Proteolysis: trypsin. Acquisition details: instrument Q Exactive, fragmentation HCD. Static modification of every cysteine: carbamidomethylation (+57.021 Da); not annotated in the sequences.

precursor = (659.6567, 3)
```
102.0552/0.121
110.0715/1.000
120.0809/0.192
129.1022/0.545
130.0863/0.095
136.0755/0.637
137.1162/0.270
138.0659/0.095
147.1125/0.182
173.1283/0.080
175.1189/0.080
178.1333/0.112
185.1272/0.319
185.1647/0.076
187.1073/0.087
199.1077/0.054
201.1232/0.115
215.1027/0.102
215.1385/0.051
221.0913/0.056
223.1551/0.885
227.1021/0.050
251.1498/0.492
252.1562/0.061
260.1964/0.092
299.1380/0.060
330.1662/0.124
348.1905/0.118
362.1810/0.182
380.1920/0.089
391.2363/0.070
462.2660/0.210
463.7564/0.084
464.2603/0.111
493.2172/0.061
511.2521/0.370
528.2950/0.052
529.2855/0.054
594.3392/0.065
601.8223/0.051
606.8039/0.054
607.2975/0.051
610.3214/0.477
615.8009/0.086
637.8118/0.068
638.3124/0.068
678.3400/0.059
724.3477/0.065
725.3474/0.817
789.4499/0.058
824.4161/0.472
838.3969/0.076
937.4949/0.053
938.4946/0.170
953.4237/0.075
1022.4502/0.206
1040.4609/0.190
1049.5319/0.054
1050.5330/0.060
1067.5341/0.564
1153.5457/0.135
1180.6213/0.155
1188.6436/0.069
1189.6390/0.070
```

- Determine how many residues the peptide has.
  Its length is 17 residues.

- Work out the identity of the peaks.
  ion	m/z
y1 +R[Label:13C(6)15N(4)]	185.1272
y2 +Y	348.1905
y3 +Y	511.2521
y4 +V	610.3214
y5 +D	725.3474
y6 +V	824.4161
y7 +L	937.4949
b6	594.3392
b8 +ED	838.3969
b9 +D	953.4237
b10 +S	1040.4609
b11 +L	1153.5457
b10-H2O	1022.4502
int(LSE)	330.1662
Imm-E	102.0552
Imm-Y	136.0755

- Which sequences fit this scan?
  {"K[Label:13C(6)15N(2)]AGLSEEDDSLVDVYYR[Label:13C(6)15N(4)]": "high, 99%"}

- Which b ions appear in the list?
  b6, b8, b9, b10 and b11.

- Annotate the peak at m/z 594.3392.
  m/z 594.3392 represents b6, namely the first 6 residues (KAGLSE), charge 1+.

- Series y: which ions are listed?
  y1, y2, y3, y4, y5, y6 and y7.

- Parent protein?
  Protein RRP5 homolog (PDCD11, Q14690), residues 1489 to 1505.